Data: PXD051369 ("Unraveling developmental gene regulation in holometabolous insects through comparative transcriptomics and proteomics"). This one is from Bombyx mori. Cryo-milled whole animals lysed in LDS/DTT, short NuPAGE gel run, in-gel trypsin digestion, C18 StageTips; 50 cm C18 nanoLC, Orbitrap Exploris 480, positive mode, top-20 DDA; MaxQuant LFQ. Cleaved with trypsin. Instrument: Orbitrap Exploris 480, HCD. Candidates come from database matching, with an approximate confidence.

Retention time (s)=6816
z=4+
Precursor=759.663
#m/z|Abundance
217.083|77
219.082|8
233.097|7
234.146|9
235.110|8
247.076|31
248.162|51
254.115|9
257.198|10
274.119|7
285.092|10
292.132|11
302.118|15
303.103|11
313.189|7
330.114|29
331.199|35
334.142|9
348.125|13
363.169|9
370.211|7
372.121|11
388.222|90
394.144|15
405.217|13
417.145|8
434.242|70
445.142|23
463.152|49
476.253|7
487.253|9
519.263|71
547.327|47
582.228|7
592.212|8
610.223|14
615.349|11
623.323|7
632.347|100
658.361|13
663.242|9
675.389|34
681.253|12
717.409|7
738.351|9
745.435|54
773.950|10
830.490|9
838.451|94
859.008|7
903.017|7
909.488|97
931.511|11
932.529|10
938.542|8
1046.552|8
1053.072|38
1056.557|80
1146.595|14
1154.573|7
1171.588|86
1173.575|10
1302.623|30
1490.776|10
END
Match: DDKKKPVALLMHGLLGSADDWLLMGPSK [0.99]
Modified residues: none
Molecular formula: C136H223N35O39S2
Calculated monoisotopic mass: 3034.5984 Da
Bonds covered: 14 of 27
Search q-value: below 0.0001
Residues the ladder does not order: D1-K4, P6-G13, S17-D19, S27-K28
Interpreted peaks: y_2 234.15 | y_3-H2O 313.19 | y_3 331.20 | y_4-H2O 370.21 | y_4 388.22 | int DDW 417.15 | b_4 487.25 | y_5 519.26 | b_5 615.35 | y_6 632.35 | b_13++ 717.41 | y_7 745.44 | b_14++ 773.95 | b_15++ 830.49 | b_16++ 859.01 | y_8 931.51 | y_9 1046.55 | b_20++ 1053.07 | y_12-NH3 1302.62